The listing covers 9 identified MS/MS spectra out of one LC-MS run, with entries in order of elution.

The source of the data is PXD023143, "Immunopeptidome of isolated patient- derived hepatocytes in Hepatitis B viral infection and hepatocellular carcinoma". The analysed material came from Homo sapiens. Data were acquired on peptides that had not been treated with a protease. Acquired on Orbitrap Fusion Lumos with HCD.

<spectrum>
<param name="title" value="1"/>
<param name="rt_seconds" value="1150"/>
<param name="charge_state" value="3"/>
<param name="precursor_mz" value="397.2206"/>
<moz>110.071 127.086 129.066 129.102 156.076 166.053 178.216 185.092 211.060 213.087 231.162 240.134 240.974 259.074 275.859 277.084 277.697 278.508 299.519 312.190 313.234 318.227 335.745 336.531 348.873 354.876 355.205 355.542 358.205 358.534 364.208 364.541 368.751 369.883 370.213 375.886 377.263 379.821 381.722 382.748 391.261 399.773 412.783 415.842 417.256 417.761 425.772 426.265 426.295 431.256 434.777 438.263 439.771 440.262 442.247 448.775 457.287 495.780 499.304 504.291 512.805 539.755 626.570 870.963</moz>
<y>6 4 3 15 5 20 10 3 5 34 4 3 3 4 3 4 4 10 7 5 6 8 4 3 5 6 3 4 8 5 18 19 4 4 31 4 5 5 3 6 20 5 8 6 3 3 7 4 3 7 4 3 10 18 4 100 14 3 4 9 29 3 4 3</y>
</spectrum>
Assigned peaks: 166.053 y1; 277.084 y2-NH3; 277.697 b4++; 318.227 b5-H2O++; 375.886 precursor-CH4SO+++; 382.748 b6-NH3++; 391.261 b6++; 426.295 b3; 439.771 b7-H2O++; 440.262 b7-NH3++; 448.775 b7++; 504.291 b8-NH3++; 512.805 b8++
Candidates, best first:
- RRLKVQDQM[+15.9949] - firm, 99%
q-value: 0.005
Source protein: Nucleoporin p54 (NUP54, Q7Z3B4)
Residues: 335-343

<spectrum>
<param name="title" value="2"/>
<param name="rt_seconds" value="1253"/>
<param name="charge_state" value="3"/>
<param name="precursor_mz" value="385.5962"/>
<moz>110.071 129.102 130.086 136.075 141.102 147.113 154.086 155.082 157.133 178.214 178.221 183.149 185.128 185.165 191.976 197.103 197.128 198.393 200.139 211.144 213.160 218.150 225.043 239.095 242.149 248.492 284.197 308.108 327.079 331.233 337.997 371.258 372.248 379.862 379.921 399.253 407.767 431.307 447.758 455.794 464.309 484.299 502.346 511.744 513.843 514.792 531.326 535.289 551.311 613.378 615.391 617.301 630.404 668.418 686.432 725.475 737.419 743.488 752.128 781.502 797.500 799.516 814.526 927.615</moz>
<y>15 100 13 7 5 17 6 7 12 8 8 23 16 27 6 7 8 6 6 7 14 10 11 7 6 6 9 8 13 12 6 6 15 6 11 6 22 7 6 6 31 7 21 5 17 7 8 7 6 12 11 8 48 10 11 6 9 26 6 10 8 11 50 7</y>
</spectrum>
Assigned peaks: 129.102 y1-H2O; 130.086 y1-NH3; 147.113 y1; 211.144 b2-NH3; 284.197 internal VLA; 372.248 y6++; 379.921 precursor-NH3+++; 399.253 y7-NH3++; 407.767 y7++; 431.307 y3; 455.794 y8-NH3++; 464.309 y8++; 484.299 internal QARK; 502.346 y4; 513.843 y9++; 613.378 y5-NH3; 630.404 y5; 743.488 y6; 797.500 y7-NH3; 814.526 y7; 927.615 y8
Candidates, best first:
- KVLALQARKK - firm, 99%
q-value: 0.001
Source protein: SRSF protein kinase 1 (SRPK1, Q96SB4)
Residues: 4-13

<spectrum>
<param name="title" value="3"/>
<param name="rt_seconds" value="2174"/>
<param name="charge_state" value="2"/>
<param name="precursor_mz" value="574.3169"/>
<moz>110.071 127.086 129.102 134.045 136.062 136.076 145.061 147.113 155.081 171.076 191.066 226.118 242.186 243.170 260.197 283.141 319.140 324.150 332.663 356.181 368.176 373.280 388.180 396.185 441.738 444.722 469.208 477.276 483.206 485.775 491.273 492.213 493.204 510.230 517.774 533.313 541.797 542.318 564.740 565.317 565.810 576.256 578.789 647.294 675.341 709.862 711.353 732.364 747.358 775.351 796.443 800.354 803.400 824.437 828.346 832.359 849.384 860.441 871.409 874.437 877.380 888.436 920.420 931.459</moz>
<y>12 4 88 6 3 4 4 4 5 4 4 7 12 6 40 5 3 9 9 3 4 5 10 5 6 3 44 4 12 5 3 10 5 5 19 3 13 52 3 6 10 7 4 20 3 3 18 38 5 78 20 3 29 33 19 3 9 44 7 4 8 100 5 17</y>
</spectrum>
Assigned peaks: 242.186 y2-H2O; 243.170 y2-NH3; 260.197 y2; 324.150 b6++; 373.280 y3; 388.180 b7++; 444.722 b8++; 542.318 precursor-CH4SO++; 565.317 precursor-H2O++; 576.256 b5; 647.294 b6; 711.353 b7-CH4SO; 747.358 a7; 775.351 b7; 824.437 b8-CH4SO; 860.441 a8; 871.409 b8-NH3; 888.436 b8
Candidates, best first:
- RQM[+15.9949]SGAQIKI - good, 90%
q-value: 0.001

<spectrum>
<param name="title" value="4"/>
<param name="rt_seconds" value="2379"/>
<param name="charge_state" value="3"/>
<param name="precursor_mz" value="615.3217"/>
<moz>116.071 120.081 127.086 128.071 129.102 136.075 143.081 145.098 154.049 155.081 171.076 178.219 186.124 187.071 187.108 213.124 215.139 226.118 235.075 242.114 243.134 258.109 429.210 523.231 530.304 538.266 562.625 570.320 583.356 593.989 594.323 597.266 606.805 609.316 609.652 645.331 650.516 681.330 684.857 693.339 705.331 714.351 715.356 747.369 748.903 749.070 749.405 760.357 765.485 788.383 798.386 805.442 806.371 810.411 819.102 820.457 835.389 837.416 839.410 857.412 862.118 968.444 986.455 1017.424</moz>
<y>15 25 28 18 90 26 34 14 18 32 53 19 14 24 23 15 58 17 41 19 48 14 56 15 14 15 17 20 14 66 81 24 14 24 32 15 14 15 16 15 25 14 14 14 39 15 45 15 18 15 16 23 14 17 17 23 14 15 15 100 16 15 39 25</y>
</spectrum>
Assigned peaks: 136.075 immonium Y; 171.076 b2-CH4SO; 235.075 b2; 570.320 y10++; 593.989 precursor-CH4SO+++; 594.323 precursor-CH4SO+++ isotope; 609.316 precursor-H2O+++; 609.652 precursor-NH3+++; 684.857 y12++; 705.331 b6; 748.903 y13++; 749.405 y13++ isotope; 765.485 y6; 805.442 y14++; 806.371 b7
Candidates, best first:
- SM[+15.9949]IKNDTSGEYKKTLL - good, 90%
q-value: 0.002
Source protein: Annexin A6 (ANXA6, P08133)
Residues: 303-318

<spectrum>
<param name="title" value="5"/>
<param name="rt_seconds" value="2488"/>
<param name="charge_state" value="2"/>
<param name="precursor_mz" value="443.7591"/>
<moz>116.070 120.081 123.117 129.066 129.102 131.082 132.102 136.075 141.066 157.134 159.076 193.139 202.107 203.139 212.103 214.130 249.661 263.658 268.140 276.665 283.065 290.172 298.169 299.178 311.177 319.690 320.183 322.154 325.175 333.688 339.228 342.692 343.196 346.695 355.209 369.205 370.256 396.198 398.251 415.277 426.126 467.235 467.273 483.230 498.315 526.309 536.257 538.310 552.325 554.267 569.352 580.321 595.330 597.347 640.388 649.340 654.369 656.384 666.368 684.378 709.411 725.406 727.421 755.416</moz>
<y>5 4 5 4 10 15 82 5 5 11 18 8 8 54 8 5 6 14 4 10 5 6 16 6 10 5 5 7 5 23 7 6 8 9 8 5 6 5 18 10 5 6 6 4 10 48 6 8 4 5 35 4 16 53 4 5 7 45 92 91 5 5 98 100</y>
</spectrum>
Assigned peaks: 131.082 internal AS-CO; 132.102 y1; 141.066 internal AS-H2O; 159.076 internal AS; 203.139 y2; 214.130 b2; 263.658 b5++; 268.140 b3-NH3; 290.172 y3; 299.178 b6++; 333.688 b7-H2O++; 342.692 b7++; 343.196 y4-H2O; 369.205 b8-H2O++; 370.256 a4; 398.251 b4; 498.315 a5; 526.309 b5; 569.352 a6; 580.321 b6-NH3; 597.347 b6; 656.384 a7; 666.368 b7-H2O; 684.378 b7; 727.421 a8; 755.416 b8
Candidates, best first:
- GRALQASAL - firm, 98%
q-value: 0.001

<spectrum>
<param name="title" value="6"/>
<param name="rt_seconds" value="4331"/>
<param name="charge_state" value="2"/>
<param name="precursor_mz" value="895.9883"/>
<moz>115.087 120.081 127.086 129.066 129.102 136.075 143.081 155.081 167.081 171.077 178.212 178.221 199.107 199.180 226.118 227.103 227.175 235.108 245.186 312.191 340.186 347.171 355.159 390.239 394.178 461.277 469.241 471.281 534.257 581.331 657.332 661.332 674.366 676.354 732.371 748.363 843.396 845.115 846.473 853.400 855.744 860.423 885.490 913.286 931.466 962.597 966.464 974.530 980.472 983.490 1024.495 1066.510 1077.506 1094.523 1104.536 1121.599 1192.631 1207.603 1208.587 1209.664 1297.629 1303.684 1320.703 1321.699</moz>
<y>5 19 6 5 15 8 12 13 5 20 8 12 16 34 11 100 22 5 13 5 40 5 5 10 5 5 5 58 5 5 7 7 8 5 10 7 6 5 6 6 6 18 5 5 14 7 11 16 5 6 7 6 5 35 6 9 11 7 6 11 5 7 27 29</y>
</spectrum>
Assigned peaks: 120.081 immonium F; 136.075 immonium Y; 199.180 a2; 227.175 b2; 245.186 y2; 340.186 internal PEI; 347.171 internal AQF; 355.159 internal QPE; 390.239 b3; 461.277 b4; 471.281 y4; 581.331 y5-H2O; 846.473 b8; 974.530 b9; 1121.599 b10; 1192.631 b11; 1320.703 b12; 1321.699 b12 isotope
Candidates, best first:
- IIYAGEKAQFAQPEIL - firm, 99%
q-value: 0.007
Source protein: Enoyl-CoA hydratase, mitochondrial (ECHS1, P30084)
Residues: 151-166

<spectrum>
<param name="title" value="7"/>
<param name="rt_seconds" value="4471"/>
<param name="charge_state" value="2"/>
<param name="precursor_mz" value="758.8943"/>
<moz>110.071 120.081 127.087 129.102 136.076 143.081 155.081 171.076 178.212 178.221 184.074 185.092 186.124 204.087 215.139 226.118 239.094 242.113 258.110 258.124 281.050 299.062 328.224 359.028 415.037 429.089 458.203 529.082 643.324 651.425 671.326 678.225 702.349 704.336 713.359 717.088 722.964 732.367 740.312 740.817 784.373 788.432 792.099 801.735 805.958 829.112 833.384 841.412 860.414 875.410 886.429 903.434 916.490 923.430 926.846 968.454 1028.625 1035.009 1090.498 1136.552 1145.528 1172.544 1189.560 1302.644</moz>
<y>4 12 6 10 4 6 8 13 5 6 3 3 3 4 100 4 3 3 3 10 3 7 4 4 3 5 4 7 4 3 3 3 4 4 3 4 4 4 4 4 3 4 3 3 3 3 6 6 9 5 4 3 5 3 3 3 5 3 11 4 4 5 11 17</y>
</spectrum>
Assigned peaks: 120.081 immonium F; 186.124 internal GK; 215.139 y2; 258.110 internal EAG; 258.124 b2; 328.224 y3; 458.203 b4; 643.324 b6; 1090.498 b10; 1172.544 b11-NH3; 1189.560 b11; 1302.644 b12
Candidates, best first:
- AWEAGKFGNEVIPV - good, 90%
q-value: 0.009
Source protein: Acetyl-CoA acetyltransferase, mitochondrial (ACAT1, P24752)
Residues: 225-238

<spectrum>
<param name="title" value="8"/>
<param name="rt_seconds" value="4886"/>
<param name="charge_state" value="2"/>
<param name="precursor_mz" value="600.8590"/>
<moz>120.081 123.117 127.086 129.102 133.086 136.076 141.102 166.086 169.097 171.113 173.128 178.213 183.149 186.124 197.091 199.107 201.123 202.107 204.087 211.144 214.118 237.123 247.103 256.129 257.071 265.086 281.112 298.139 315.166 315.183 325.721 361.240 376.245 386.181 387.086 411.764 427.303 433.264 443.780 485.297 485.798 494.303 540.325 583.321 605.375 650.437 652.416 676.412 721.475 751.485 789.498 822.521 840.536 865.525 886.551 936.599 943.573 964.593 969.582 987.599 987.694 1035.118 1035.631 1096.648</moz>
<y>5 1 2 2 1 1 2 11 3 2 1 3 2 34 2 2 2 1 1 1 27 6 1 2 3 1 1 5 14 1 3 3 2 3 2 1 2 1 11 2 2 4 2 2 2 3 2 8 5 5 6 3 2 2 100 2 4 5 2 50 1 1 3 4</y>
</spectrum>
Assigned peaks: 120.081 immonium F; 166.086 y1; 171.113 internal VA; 173.128 internal VT-CO; 183.149 internal PL-CO; 186.124 a2; 197.091 b2-NH3; 199.107 internal TP; 201.123 internal VT; 211.144 internal PL; 214.118 b2; 237.123 y2; 298.139 b3-NH3; 315.166 b3; 433.264 b8++; 443.780 y8++; 485.297 y9-H2O++; 494.303 y9++; 605.375 y5; 650.437 internal PLARIV; 676.412 y6; 789.498 y7; 865.525 b8; 886.551 y8; 936.599 a9; 964.593 b9; 969.582 y9-H2O; 987.599 y9; 1035.631 b10
Candidates, best first:
- NVTPLARIVAF - firm, 99%
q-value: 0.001
Source protein: Acetyl-CoA acetyltransferase, mitochondrial (ACAT1, P24752)
Residues: 305-315

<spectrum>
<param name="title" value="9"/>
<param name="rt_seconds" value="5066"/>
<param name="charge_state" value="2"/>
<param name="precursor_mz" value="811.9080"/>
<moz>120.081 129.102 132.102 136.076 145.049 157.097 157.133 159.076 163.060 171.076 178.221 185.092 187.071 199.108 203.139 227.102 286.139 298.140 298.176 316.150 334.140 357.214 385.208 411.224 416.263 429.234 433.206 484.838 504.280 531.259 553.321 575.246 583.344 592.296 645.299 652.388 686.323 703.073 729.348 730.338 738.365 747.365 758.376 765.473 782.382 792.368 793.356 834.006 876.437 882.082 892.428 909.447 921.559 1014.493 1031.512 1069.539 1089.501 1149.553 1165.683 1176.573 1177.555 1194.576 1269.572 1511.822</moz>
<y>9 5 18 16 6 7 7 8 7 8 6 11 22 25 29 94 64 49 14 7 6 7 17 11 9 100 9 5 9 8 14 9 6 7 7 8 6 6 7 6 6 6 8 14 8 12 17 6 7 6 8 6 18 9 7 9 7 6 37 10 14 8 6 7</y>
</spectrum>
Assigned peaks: 120.081 immonium F; 132.102 y1; 136.076 immonium Y; 159.076 a2; 187.071 b2; 199.108 internal PE-CO; 203.139 y2; 227.102 internal PE; 286.139 b3; 298.140 internal PEA; 357.214 a4; 385.208 b4; 411.224 y4-H2O; 429.234 y4; 592.296 y5; 729.348 b7-H2O; 730.338 b7-NH3; 747.365 b7; 876.437 y9; 1014.493 b11-NH3; 1031.512 b11; 1176.573 b12-H2O; 1177.555 b12-NH3; 1194.576 b12
Candidates, best first:
- GEVVFNTGLGGYPEAI - firm, 99%
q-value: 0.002
Source protein: Carbamoyl-phosphate synthase [ammonia], mitochondrial (CPS1, P31327)
Residues: 69-84